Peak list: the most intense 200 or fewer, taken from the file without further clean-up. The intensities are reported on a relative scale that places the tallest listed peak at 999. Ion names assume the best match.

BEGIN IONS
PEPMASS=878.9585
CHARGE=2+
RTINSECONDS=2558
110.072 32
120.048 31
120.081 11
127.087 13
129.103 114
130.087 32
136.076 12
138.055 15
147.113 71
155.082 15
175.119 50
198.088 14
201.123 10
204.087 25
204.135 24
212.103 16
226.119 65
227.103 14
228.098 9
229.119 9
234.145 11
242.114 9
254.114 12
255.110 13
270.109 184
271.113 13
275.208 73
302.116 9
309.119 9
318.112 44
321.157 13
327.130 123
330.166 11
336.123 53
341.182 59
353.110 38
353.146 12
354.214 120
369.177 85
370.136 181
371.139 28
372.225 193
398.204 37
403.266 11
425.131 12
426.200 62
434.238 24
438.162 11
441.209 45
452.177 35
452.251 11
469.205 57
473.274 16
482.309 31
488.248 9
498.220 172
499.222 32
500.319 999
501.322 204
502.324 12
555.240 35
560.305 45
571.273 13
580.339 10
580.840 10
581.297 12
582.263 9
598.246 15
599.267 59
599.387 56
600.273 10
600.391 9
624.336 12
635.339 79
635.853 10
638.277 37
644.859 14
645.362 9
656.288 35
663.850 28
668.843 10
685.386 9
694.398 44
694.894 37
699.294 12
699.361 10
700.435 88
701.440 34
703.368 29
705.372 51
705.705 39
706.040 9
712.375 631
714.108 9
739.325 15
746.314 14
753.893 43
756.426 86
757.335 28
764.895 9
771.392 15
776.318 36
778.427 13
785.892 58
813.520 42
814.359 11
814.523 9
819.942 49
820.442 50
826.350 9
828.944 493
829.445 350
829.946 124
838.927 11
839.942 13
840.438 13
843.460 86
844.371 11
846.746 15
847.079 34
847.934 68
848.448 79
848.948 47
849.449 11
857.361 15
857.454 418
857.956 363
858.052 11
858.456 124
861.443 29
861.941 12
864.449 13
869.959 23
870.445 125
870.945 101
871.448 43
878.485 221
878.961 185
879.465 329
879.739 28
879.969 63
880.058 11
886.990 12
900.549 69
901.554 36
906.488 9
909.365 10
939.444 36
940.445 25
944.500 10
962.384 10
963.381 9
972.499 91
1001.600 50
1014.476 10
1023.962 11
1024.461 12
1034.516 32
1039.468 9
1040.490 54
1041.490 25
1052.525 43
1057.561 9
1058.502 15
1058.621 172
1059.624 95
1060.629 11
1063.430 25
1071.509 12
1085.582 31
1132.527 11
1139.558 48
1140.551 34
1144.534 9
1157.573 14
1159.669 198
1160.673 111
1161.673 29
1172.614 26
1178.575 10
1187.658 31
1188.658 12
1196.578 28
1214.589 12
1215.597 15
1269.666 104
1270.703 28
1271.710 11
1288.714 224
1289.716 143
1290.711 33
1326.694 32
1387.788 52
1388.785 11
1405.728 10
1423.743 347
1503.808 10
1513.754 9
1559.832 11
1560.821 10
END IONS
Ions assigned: y1 +K = 147.113 | y2 +K = 275.208 | y3 +Q = 403.266 | y4 +P = 500.319 | y5 +V = 599.387 | y6 +T = 700.435 | y7 +I = 813.520 | y8 +S = 900.549 | y9 +T = 1001.600 | y10 +G = 1058.621 | y11 +T = 1159.669 | y11^2 = 580.339 | y12 +E = 1288.714 | y12^2 = 644.859 | y13 +V = 1387.788 | y13^2 = 694.398 | y15 +GD = 1559.832 | y16^2 +P = 828.944 | b2 +(+43.01)-GP = 198.088 | b3 +G = 255.110 | b4 +D = 370.136 | b5 +V = 469.205 | b6 +E = 598.246 | b7 +T = 699.294 | b9 +GT = 857.361 | y1-H2O = 129.103 | y1-NH3 = 130.087 | y4-H2O = 482.309 | y12-H2O = 1270.703 | y12-H2O^2 = 635.853 | y13-H2O^2 = 685.386 | y16-H2O^2 = 819.942 | b11-H2O = 1039.468 | a5 = 441.209 | prec-H2O^2 = 869.959 | prec-NH3^2 = 870.445 | prec^2 = 878.961 | int(PGD) = 270.109 | int(VET) = 330.166 | int(PQK) = 354.214 | int(PGDV) = 369.177 | int(PGDVE) = 498.220 | int(PGDVET) = 599.267 | int(PGD) isotope = 271.113 | b4 isotope = 371.139 | int(PGDVE) isotope = 499.222 | y4 isotope = 501.322 | y4 2nd isotope = 502.324 | y11^2 isotope = 580.840 | int(PGDVET) isotope = 600.273 | y5 isotope = 600.391 | y12^2 isotope = 645.362 | y13^2 isotope = 694.894 | y6 isotope = 701.440 | y7 isotope = 814.523 | y16-H2O^2 isotope = 820.442 | y16^2 isotope = 829.445 | y16^2 2nd isotope = 829.946 | prec-NH3^2 isotope = 870.945 | prec-NH3^2 2nd isotope = 871.448 | prec^2 isotope = 879.465 | prec^2 2nd isotope = 879.969 | y8 isotope = 901.554 | y10 isotope = 1059.624 | y10 2nd isotope = 1060.629 | y11 isotope = 1160.673 | y11 2nd isotope = 1161.673 | y12-H2O isotope = 1271.710 | y12 isotope = 1289.716 | y12 2nd isotope = 1290.711 | y13 isotope = 1388.785
Suggested sequence: (+43.01)-GPGDVETGTSITVPQKK [near certain, 99%]
Theoretical neutral mass: 1755.9003 Da; Precursor mass error: +1.2 ppm; Explained intensity: 53%; Source protein: Putative divalent cation/proton antiporter TMEM165 (TMEM165, Q9HC07); Location: 212-228; Organism: Homo sapiens; Observed mass: 1755.902 Da

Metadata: The sample was sourced from Homo sapiens. Recorded for this sample: material: bladder tissue; method: LC-MS/MS, Q Exactive HF. Fragmentation: HCD.